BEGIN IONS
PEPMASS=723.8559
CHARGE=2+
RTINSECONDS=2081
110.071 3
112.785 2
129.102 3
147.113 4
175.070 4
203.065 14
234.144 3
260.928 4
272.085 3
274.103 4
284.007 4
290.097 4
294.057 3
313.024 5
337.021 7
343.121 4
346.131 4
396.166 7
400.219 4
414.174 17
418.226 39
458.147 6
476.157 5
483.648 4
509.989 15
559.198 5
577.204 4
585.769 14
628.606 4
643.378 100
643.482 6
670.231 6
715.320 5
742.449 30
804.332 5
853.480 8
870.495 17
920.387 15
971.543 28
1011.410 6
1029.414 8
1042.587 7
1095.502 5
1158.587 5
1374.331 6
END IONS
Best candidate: DSSDATQVPQASLK
Reliability: 99%
Close rivals: nothing close
Monoisotopic mass: 1445.6998 Da
Bonds covered: 8 of 13
Neutral mass: 1445.697 Da
Interpreted peaks:
ion	m/z
y1-H2O	129.102
y1	147.113
a2	175.070
b2	203.065
b3-H2O	272.085
internal-SDA	274.103
b3	290.097
internal-ATQV	400.219
b5-H2O	458.147
b5	476.157
b6-H2O	559.198
b6	577.204
y6	643.378
y7	742.449
b8	804.332
y8-NH3	853.480
y8	870.495
y9	971.543
y10	1042.587

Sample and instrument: The sample material stems from Homo sapiens. The method of fragmentation was HCD.